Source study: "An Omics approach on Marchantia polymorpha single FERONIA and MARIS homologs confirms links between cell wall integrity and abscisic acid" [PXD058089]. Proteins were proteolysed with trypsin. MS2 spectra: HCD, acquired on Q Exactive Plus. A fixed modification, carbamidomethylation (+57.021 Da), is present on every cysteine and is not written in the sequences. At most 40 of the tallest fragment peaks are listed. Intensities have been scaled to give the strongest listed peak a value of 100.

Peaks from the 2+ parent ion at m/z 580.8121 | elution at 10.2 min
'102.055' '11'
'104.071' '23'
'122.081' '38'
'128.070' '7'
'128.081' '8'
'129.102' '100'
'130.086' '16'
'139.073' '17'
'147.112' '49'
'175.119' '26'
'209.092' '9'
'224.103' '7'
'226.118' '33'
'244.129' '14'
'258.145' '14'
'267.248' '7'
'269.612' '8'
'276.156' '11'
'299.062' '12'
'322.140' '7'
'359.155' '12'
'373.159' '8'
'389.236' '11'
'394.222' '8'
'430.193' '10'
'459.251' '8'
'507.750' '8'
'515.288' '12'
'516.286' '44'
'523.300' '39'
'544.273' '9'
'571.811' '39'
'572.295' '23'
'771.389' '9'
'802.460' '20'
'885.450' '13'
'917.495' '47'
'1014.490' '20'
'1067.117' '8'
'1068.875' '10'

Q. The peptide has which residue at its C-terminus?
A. It is lysine (K).

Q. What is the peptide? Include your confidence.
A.
#1 DKDGKEVLEK (99%)

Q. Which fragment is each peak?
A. 102.06: imm(E), 129.10: y1-H2O, 130.09: y1-NH3, 147.11: y1, 226.12: b2-H2O, 244.13: b2, 258.15: y2-H2O, 276.16: y2, 359.16: b3, 389.24: y3, 430.19: DGKE internal, 459.25: y8 2+, 507.75: b9 2+, 523.30: y9 2+, 544.27: b5, 571.81: parent-H2O 2+, 572.30: parent-NH3 2+, 802.46: y7, 885.45: b8, 917.50: y8

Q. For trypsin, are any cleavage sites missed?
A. Uncut after K2 and K5; total 2.